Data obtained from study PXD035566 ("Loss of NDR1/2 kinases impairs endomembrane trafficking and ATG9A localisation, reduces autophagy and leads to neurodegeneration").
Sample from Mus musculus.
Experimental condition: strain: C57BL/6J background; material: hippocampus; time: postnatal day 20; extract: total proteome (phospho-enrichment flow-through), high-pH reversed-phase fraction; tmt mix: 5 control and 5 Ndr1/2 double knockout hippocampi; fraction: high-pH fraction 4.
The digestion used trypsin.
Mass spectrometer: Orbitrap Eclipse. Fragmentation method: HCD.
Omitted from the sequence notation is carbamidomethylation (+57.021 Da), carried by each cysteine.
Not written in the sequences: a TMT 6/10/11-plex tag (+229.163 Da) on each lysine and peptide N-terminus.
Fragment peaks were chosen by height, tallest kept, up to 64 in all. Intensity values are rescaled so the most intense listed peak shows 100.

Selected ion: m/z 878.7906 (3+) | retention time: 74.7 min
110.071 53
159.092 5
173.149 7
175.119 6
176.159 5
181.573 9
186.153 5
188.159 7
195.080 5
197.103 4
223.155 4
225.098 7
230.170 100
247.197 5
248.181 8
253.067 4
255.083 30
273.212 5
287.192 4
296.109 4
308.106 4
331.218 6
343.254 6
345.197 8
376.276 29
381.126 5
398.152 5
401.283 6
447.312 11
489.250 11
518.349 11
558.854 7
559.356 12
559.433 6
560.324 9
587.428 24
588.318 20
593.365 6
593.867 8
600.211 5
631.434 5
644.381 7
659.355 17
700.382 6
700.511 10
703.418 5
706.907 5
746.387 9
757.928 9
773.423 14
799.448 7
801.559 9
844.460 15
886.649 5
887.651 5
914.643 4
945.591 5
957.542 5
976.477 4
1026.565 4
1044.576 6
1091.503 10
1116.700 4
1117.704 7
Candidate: DSGVASTEDSSSSHITAAALAAK (prob. 99%)
Chemical formula: C104[13C]8H186N28[15N]2O42; Monoisotopic mass: 2633.3550 Da; Backbone bonds with an ion: 12 of 22; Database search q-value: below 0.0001; From protein: Gephyrin (Gphn, Q8BUV3); Residues: 221-243; Organism: Mus musculus; Precursor neutral mass: 2633.350 Da
Interpreted peaks:
  376.276 y1
  447.312 y2
  518.349 y3
  631.434 y4
  945.591 y8
  345.197 b1
  489.250 b3
  588.318 b4
  659.355 b5
  746.387 b6
  976.477 b8
  1091.503 b9
  560.324 a4
  110.071 imm H
  230.170 cleaved tag